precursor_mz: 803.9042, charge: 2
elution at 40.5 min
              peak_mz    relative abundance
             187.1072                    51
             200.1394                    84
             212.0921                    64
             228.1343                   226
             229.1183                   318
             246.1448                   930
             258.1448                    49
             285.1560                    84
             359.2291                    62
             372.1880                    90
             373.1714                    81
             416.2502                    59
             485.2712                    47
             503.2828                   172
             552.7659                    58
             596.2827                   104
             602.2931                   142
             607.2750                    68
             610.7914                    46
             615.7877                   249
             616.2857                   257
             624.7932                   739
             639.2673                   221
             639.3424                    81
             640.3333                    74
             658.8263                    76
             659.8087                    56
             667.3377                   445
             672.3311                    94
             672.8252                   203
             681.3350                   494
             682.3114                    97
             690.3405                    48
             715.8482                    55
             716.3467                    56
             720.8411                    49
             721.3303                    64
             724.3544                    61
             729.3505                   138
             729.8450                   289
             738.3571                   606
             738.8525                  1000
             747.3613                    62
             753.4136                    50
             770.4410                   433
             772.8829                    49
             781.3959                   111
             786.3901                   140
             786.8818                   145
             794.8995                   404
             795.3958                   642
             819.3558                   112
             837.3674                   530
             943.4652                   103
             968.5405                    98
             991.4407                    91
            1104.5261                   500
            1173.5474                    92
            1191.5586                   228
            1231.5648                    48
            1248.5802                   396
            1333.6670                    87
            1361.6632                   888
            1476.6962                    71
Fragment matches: 246.1448: y2 +NL, 359.2291: y3 +I, 416.2502: y4 +G, 503.2828: y5 +S, 770.4410: y8 +PGL, 968.5405: y10 +PT, 690.3405: y13++ +NC[Carbamidomethyl]H, 747.3613: y14++ +N, 228.1343: b2 +LN, 639.2673: b5 +NC[Carbamidomethyl]H, 837.3674: b7 +PT, 991.4407: b9 +PG, 1104.5261: b10 +L, 552.7659: b10++, 1191.5586: b11 +S, 596.2827: b11++, 1248.5802: b12 +G, 624.7932: b12++, 1361.6632: b13 +I, 681.3350: b13++, 738.3571: b14++ +N, 229.1183: y2-NH3, 485.2712: y5-H2O, 753.4136: y8-NH3, 1476.6962: y14-NH3, 738.8525: y14-NH3++, 819.3558: b7-H2O, 1173.5474: b11-H2O, 615.7877: b12-H2O++, 616.2857: b12-NH3++, 672.3311: b13-H2O++, 672.8252: b13-NH3++, 729.3505: b14-H2O++, 729.8450: b14-NH3++, 200.1394: a2, 1333.6670: a13, 794.8995: precursor-H2O++, 795.3958: precursor-NH3++, 258.1448: internal GLS, 285.1560: internal GIN, 372.1880: internal SGIN
Peptide call: LNNC[Carbamidomethyl]HPTPGLSGINL
Match probability: 0.99
Chemical formula: C68H111N21O22S
Share of listed intensity explained: 84%
Bonds covered: 10 of 14
Observed mass: 1605.794 Da
Residues the ladder does not order: N3-H5, P6-T7, P8-G9

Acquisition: Conditions of this sample: run type: standard. Peptide fragmentation: HCD. Origin: chemical peptide synthesis.